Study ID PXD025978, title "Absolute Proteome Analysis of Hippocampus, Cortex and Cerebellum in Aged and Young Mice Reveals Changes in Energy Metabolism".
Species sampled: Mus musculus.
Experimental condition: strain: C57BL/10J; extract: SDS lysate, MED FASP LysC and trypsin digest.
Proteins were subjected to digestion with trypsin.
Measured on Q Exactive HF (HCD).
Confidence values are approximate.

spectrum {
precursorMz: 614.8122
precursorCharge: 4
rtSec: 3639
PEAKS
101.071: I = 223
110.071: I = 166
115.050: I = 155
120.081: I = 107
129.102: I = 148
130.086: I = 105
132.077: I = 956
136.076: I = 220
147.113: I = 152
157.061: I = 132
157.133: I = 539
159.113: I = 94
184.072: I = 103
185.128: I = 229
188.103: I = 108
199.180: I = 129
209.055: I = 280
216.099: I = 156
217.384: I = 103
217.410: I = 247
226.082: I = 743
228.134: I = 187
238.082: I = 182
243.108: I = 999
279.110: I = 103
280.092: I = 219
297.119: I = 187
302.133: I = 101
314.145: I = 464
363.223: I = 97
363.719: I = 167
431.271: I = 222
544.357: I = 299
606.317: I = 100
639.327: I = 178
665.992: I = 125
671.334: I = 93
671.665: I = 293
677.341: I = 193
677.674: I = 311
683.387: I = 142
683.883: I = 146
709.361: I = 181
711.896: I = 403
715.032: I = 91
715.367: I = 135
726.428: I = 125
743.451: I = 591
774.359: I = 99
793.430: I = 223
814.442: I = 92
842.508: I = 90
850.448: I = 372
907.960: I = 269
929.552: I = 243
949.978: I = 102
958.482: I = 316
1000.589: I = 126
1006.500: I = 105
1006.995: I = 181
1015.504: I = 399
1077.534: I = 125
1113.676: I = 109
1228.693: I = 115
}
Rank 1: NQALNTDNYGHDLASVQALQRK
Confidence: 0.99
Alternative assignments: none close
Modifications: none
Molecular formula: C103H166N34O36
Calculated monoisotopic mass: 2455.2204 Da
Precursor error: -0.3 ppm
Explained intensity: 71%
Backbone bonds with an ion: 17 of 21
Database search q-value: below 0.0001
Source protein: Spectrin alpha chain, non-erythrocytic 1 (Sptan1, P16546)
Identified fragments: 147.113 is y1 +K | 431.271 is y3 +QR | 544.357 is y4 +L | 743.451 is y6 +QA | 929.552 is y8 +SV | 1000.589 is y9 +A | 1113.676 is y10 +L | 1228.693 is y11 +D | 683.387 is y12^2+ +H | 711.896 is y13^2+ +G | 793.430 is y14^2+ +Y | 850.448 is y15^2+ +N | 907.960 is y16^2+ +D | 958.482 is y17^2+ +T | 639.327 is y17^3+ | 1015.504 is y18^2+ +N | 677.341 is y18^3+ | 715.032 is y19^3+ +L | 243.108 is b2 +NQ | 314.145 is b3 +A | 129.102 is y1-18 | 130.086 is y1-17 | 726.428 is y6-17 | 363.719 is y6-17^2+ | 949.978 is y17-17^2+ | 1006.500 is y18-18^2+ | 1006.995 is y18-17^2+ | 226.082 is b2-17 | 297.119 is b3-17 | 157.133 is internal AL-28 | 185.128 is internal AL | 188.103 is internal NT-28 | 216.099 is internal NT | 228.134 is internal LN | 101.071 is imm(Q) | 110.071 is imm(H) | 136.076 is imm(Y) | 677.674 is y18^3+ M+1 | 683.883 is y12^2+ M+1 | 715.367 is y19^3+ M+1